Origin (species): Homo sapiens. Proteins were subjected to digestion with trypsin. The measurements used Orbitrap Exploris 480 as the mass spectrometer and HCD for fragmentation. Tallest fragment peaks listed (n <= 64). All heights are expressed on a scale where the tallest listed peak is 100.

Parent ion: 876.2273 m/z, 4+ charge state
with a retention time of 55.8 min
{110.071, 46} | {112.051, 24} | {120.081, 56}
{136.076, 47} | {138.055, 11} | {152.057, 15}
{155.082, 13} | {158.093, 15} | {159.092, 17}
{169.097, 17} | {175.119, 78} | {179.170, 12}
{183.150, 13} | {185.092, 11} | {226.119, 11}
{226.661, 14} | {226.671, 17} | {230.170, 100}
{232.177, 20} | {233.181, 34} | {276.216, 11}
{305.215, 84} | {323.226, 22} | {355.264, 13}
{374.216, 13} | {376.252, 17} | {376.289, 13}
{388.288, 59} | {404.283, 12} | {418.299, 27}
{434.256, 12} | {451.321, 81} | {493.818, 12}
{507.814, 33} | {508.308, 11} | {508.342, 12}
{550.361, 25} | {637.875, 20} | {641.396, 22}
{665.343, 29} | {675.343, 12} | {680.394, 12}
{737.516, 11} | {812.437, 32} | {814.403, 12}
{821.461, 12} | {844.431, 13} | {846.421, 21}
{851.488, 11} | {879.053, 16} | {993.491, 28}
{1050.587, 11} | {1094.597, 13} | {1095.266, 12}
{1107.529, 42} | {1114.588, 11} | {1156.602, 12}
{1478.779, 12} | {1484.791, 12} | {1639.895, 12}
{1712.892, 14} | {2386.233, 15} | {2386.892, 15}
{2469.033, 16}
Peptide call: [TMTpro]-K[TMTpro]YNIM[Oxidation]AFNAADK[TMTpro]VNFATWNQAR
Posterior probability: 0.90
Mods: a TMTpro tag on the N-terminus, a TMTpro tag on K1, oxidation on M5 and a TMTpro tag on K12
Formula: C140[13C]21H248N36[15N]6O42S
Error: -0.2 ppm
Bond coverage: 8 of 21
From protein: General transcription factor IIF subunit 1 (GTF2F1, P35269)
Residues: 25-46
Organism: Homo sapiens
Precursor neutral mass: 3500.880 Da
Annotated peaks:
* 120.081 = immonium F
* 136.076 = immonium Y
* 158.093 = y1-NH3
* 159.092 = immonium W
* 175.119 = y1
* 305.215 = tag ion
* 374.216 = y3
* 507.814 = b3²⁺
* 637.875 = b5²⁺
* 737.516 = b1
* 846.421 = y7
* 993.491 = y8
* 1107.529 = y9
* 1114.588 = y17²⁺